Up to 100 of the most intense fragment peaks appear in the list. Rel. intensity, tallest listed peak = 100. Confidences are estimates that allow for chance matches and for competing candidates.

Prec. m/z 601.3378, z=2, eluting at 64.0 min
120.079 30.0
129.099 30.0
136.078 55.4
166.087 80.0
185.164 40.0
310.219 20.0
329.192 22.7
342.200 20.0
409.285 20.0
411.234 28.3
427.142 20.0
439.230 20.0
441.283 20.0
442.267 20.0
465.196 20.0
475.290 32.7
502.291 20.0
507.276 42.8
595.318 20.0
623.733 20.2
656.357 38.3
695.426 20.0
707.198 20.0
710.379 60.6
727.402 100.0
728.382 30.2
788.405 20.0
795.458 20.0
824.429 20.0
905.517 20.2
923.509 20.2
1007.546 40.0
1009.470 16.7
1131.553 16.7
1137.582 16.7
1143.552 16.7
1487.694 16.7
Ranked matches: {"VLEVSQAPVIF": 0.99}
Chemical formula: C57H92N12O16
Calculated mass: 1200.6754 Da
Precursor error: -12.0 ppm
Backbone bonds with an ion: 5 of 10
Protein's organism: Pan troglodytes
Precursor neutral mass: 1200.661 Da
Fragment ions:
Imm-F: 120.079
y1: 166.087
a2: 185.164
b3: 342.200
y4: 475.290
b6: 656.357
b7-NH3: 710.379
b7: 727.402
b9-H2O: 905.517
b9: 923.509

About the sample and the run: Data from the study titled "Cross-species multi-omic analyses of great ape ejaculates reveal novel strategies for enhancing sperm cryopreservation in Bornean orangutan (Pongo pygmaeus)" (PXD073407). Species in the dataset: Pan troglodytes and Pongo pygmaeus. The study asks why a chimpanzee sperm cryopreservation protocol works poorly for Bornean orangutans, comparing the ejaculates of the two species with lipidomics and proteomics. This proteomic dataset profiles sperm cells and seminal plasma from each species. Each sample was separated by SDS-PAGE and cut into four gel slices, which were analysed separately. Digestion of the proteins employed trypsin. Run on Orbitrap Fusion.